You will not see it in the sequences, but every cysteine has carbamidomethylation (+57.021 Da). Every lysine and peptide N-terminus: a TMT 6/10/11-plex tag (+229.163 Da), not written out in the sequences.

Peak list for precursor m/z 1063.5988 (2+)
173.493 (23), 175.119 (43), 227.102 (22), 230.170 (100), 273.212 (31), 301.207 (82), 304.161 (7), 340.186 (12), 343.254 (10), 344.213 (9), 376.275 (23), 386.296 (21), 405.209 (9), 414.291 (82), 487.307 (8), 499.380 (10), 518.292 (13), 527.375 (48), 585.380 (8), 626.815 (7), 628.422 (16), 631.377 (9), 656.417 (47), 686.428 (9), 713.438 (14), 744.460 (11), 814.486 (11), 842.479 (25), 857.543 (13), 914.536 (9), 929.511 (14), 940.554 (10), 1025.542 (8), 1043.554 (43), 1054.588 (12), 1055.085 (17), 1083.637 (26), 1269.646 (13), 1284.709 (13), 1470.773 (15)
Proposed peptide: ALLEGESNPEILILTER
Confidence in the match: 0.99
PTMs: only the fixed ones
Theoretical neutral mass: 2125.1833 Da
Explained intensity: 87%
Bonds covered: 15 of 16
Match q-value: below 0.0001
Measured neutral mass: 2125.183 Da
Order taken from the database: P9-E10
What each peak is: 175.119: y1, 227.102: internal PE, 230.170: tag ion, 273.212: a1, 301.207: b1, 304.161: y2, 340.186: internal PEI, 386.296: a2, 405.209: y3, 414.291: b2, 499.380: a3, 518.292: y4, 527.375: b3, 628.422: a4, 631.377: y5, 656.417: b4, 713.438: b5, 744.460: y6, 814.486: a6, 842.479: b6, 857.543: y7, 929.511: b7, 1025.542: b8-H2O, 1043.554: b8, 1054.588: precursor-H2O++, 1055.085: precursor-NH3++, 1083.637: y9, 1269.646: b10, 1284.709: y11, 1470.773: y13

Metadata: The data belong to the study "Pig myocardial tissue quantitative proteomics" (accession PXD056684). The sample material stems from Sus scrofa domesticus. The sample: strain: Large White; material: myocardial tissue. Digestion of the proteins employed trypsin. Acquired on Orbitrap Fusion with HCD.